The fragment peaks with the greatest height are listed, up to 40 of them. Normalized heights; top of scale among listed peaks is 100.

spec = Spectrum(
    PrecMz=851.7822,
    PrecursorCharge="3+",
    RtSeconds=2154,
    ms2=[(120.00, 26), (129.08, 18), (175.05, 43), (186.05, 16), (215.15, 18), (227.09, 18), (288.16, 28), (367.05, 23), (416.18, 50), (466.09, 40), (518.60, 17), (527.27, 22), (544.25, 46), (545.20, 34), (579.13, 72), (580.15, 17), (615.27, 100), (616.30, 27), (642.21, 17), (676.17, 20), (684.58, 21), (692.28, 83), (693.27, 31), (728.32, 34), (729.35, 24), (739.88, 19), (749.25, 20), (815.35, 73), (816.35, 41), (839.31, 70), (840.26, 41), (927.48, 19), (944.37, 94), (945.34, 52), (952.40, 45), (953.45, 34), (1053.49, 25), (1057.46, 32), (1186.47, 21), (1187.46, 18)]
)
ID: NHDVLIFLTGQEEIESLAQQIR (0.99)
Precursor error: +0.5 ppm; Matched intensity: 87%; Cleavages seen: 17 of 21; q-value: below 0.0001; Organism: Drosophila melanogaster; Order taken from the database: N1-D3, G10-E12
Annotated peaks:
m/z 615.27: y5
m/z 944.37: y8
m/z 692.28: b6
m/z 815.35: y7
m/z 579.13: b5
m/z 839.31: b7
m/z 945.34: y8 iso1
m/z 416.18: y3
m/z 544.25: y4
m/z 952.40: b8
m/z 175.05: y1
m/z 816.35: y7 iso1
m/z 840.26: b7 iso1
m/z 466.09: b4
m/z 728.32: y6
m/z 953.45: b8 iso1
m/z 1057.46: y9
m/z 693.27: b6 iso1
m/z 288.16: y2
m/z 616.30: y5 iso1
m/z 120.00: immonium F
m/z 1053.49: b9
m/z 367.05: b3
m/z 527.27: b9++ or y4-NH3
m/z 1186.47: y10
m/z 684.58: b12++
m/z 749.25: b13++
m/z 927.48: y8-NH3
m/z 739.88: b13-H2O++
m/z 1187.46: y10 iso1
m/z 580.15: b5 iso1

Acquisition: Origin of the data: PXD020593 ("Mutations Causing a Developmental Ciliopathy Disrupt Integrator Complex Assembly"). Species listed for the study: Drosophila melanogaster and Homo sapiens. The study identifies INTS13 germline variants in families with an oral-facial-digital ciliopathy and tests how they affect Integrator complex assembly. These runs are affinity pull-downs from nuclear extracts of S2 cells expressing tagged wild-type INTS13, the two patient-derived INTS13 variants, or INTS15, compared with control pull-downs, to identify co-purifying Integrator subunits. Digestion: trypsin. What were the spectra measured on? Orbitrap Fusion. Expect fragment mass errors of up to 0.5 m/z.